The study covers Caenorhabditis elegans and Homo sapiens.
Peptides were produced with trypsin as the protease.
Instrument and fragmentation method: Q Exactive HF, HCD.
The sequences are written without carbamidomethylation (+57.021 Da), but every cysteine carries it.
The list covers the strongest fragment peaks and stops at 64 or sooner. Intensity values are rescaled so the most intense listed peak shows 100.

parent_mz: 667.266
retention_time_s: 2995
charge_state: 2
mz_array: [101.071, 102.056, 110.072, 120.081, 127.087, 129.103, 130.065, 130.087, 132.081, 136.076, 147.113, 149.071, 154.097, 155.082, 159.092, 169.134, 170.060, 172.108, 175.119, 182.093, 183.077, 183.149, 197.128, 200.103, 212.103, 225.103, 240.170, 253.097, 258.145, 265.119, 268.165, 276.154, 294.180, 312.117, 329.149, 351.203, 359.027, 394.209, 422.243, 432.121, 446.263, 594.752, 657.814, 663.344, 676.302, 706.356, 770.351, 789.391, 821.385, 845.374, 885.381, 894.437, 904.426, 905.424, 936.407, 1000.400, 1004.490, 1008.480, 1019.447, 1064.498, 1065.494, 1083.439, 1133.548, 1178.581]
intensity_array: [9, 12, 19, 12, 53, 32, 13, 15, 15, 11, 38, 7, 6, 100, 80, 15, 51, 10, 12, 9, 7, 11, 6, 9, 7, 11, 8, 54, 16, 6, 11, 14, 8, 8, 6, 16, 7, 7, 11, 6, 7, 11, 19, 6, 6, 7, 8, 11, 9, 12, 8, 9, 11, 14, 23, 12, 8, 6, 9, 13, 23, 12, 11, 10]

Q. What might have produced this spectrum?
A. WM[Oxidation]DDNSM[Oxidation]AGFK (99%)

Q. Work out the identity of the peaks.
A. imm F (120.081), y1-H2O (129.103), y1-NH3 (130.087), y1 (147.113), imm W (159.092), y2 (294.180), y3 (351.203), y4 (422.243), y7-CH4SO (706.356), y7 (770.351), y8-CH4SO (821.385), y8 (885.381), y9-CH4SO (936.407), y9 (1000.400), y10-CH4SO (1083.439)

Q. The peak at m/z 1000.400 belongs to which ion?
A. Assignment for m/z 1000.400: y9, i.e. the last 9 residues (DDNSMAGFK), charge 1+.